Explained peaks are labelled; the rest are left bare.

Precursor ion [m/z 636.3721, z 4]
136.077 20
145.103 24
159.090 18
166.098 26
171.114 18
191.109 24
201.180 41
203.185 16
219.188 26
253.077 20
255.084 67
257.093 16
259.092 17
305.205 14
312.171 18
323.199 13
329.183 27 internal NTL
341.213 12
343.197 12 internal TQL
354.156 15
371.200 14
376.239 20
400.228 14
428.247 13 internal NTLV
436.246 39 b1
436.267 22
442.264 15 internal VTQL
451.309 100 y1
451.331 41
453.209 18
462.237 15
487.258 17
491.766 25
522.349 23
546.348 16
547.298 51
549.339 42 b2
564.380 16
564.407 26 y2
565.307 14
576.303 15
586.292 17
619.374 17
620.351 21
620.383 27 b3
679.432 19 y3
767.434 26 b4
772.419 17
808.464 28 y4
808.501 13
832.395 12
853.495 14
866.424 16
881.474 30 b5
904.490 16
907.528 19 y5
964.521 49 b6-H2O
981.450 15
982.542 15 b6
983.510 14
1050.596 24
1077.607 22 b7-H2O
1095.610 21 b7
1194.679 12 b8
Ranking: {"[+304.2054]-MIAFNTLVVTQLVEDIK[+304.2054]": "firm"}
Molecular formula: C102[13C]14H196N26[15N]2O32S; Calculated mass: 2541.4702 Da; Error: -4.3 ppm; Share of listed intensity explained: 37%; Cleavages seen: 13 of 16; Residues the ladder does not order: V9-L12

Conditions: Sample source (organism): Arachis hypogaea. Sample details: run type: fraction series; material: shell; extract: high-pH reversed-phase peptide fraction; itraq channels: mixed treatment conditions. The proteins were cleaved with trypsin. Acquisition instrument: TripleTOF 5600.